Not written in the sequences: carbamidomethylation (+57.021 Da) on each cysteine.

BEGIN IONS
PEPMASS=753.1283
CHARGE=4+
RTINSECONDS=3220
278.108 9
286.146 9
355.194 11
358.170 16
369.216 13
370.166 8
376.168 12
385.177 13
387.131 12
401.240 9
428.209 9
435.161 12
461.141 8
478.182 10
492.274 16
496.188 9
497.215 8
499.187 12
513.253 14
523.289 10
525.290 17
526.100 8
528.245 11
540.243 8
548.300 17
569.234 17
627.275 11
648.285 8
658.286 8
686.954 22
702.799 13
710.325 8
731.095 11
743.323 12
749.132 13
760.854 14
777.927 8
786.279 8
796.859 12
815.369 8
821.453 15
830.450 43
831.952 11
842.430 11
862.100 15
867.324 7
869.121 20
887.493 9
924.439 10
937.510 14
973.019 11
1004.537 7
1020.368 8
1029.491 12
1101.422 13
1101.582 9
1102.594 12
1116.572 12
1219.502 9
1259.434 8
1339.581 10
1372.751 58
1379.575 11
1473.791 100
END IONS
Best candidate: YNMSPGQGTEATISVTGTLPNGDKVTDKK
Confidence in the match: fairly high
Modified residues: none
Error: +2.7 ppm
Explained intensity: 38%
Bond coverage: 10 of 28
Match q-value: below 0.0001
Neutral mass: 3008.484 Da
Assignments:
1004.537 → y9
1101.582 → y10
1372.751 → y13
1473.791 → y14
830.450 → y16(2+)
937.510 → y18(2+)
973.019 → y19(2+)
1116.572 → y22(2+)
278.108 → b2
496.188 → b4
777.927 → y15-18(2+)
821.453 → y16-18(2+)
478.182 → b4-18
1219.502 → b12-18
401.240 → int(TISV)
1102.594 → y10+i

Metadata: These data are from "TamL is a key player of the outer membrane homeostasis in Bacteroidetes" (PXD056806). Sampled organism(s): Flavobacterium johnsoniae. Experimental condition: medium: CYE medium. Proteins were digested with trypsin. Mass spectrometer used: timsTOF Pro.